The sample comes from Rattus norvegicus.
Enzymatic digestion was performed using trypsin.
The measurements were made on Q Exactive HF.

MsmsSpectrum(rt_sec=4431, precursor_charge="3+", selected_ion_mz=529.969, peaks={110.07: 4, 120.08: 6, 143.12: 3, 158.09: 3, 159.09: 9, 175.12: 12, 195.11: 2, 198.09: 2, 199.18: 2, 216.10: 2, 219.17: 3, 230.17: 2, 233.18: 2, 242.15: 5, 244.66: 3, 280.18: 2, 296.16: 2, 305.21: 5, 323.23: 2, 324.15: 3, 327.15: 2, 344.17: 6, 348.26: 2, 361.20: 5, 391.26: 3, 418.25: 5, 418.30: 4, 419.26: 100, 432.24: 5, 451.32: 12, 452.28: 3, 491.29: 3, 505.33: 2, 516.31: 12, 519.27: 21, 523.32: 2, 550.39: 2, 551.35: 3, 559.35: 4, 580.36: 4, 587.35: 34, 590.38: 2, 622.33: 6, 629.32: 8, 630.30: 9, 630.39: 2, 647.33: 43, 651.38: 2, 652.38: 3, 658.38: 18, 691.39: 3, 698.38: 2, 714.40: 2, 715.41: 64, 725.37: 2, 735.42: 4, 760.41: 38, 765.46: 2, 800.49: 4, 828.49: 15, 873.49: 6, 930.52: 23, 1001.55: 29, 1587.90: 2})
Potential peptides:
1. (+304.21)-NPAAGLIQSAWR - very strong, 99%
Matched intensity: 83% | Neutral mass: 1586.885 Da | Order taken from the database: none
Labelled peaks: y1-NH3+ 158.09; imm W 159.09; y1+ 175.12; int QS-H2O 198.09; int QS 216.10; int IQ 242.15; intact tag 305.21; y2-NH3+ 344.17; y2+ 361.20; a1+ 391.26; b1+ 419.26; y3+ 432.24; b2+ 516.31; y4+ 519.27; int PAAGLI 523.32; a3+ 559.35; b3+ 587.35; y5-H2O+ 629.32; y5-NH3+ 630.30; a4+ 630.39; y5+ 647.33; b4+ 658.38; b5-NH3+ 698.38; b5+ 715.41; y6+ 760.41; a6+ 800.49; b6+ 828.49; y7+ 873.49; y8+ 930.52; y9+ 1001.55; prec+ 1587.90